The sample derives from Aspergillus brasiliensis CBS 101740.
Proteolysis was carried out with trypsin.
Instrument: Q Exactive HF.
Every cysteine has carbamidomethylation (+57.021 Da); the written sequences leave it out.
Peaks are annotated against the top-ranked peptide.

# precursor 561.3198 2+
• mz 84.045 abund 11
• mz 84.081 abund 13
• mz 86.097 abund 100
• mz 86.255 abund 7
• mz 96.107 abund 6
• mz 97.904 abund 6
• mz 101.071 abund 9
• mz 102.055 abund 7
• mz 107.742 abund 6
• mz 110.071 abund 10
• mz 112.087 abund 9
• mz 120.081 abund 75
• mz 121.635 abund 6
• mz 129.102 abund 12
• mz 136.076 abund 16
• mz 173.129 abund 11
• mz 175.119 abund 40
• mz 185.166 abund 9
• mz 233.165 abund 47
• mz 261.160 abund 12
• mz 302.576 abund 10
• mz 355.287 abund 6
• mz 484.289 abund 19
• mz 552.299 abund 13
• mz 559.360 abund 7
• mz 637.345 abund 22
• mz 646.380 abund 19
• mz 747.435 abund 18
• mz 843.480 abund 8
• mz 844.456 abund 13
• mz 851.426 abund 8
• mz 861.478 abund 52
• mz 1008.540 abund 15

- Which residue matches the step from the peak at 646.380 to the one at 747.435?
  A residue mass of 101.048, that of threonine (T), matches the observed gap of 101.055.

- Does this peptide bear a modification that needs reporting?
  No modifications to list.

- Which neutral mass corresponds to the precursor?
  That works out to 1120.625 Da: (m/z − 1.00728) × 2.

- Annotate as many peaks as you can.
  86.097 [L/I immonium]; 112.087 [R-NH3 immonium]; 120.081 [F immonium]; 175.119 [y1]; 233.165 [a2]; 261.160 [b2]; 559.360 [y5]; 646.380 [y6]; 747.435 [y7]; 843.480 [y8-H2O]; 844.456 [y8-NH3]; 861.478 [y8]; 1008.540 [y9]

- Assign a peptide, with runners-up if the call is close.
  IFNTSGTLLR
Confidence: near certain, 99%

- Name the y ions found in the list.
  y1, y5, y6, y7, y8 and y9.